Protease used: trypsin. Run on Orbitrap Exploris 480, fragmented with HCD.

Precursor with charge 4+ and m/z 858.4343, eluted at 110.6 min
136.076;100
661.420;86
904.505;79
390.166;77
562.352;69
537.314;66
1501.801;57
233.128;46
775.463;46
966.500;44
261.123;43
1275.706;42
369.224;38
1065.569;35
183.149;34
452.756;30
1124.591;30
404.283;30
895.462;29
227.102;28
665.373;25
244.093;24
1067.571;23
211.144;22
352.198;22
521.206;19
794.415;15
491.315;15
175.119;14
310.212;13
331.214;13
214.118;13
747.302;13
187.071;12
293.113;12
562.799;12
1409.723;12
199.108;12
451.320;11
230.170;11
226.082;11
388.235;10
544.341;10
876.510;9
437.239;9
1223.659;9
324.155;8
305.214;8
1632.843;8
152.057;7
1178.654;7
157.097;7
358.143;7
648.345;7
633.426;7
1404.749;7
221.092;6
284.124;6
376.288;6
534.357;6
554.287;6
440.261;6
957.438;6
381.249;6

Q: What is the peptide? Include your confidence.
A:
- [TMTpro]-VSAVNEYGVGEPYEMPEPIVATEQPAPPR	very high

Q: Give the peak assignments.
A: imm Y = 136.076; int(GV) = 157.097; y1 = 175.119; int(PI-CO) = 183.149; int(GE) = 187.071; int(EP-CO) = 199.108; int(PI) = 211.144; int(VN) = 214.118; int(YG) = 221.092; int(NE-H2O) = 226.082; int(EP) = 227.102; int(PY-CO) = 233.128; int(NE) = 244.093; int(PY) = 261.123; int(GEP) = 284.124; int(EY) = 293.113; whole tag = 305.214; int(PIV) = 310.212; int(PEP) = 324.155; y3-NH3 = 352.198; int(EMP) = 358.143; y3 = 369.224; a1 = 376.288; int(PIVA) = 381.249; int(EPY) = 390.166; b1 = 404.283; int(PEPI) = 437.239; y4 = 440.261; b2 = 491.315; int(PYEM) = 521.206; a3 = 534.357; y5 = 537.314; b3-H2O = 544.341; b3 = 562.352; a4 = 633.426; y6-NH3 = 648.345; b4 = 661.420; y6 = 665.373; int(PYEMPE) = 747.302; b5 = 775.463; y7 = 794.415; a6 = 876.510; y8 = 895.462; b6 = 904.505; y9 = 966.500; y10 = 1065.569; b7 = 1067.571; b8 = 1124.591; y11 = 1178.654; b9 = 1223.659; y12 = 1275.706; y13 = 1404.749; b11 = 1409.723; y14 = 1501.801; y15 = 1632.843

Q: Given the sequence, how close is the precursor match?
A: The calculated m/z equals 858.4345; accordingly, the error equals -0.2 ppm.

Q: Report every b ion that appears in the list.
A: b1, b2, b3, b4, b5, b6, b7, b8, b9 and b11.

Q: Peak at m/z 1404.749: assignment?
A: m/z 1404.749: y13, the last 13 residues (EPIVATEQPAPPR), charge 1+.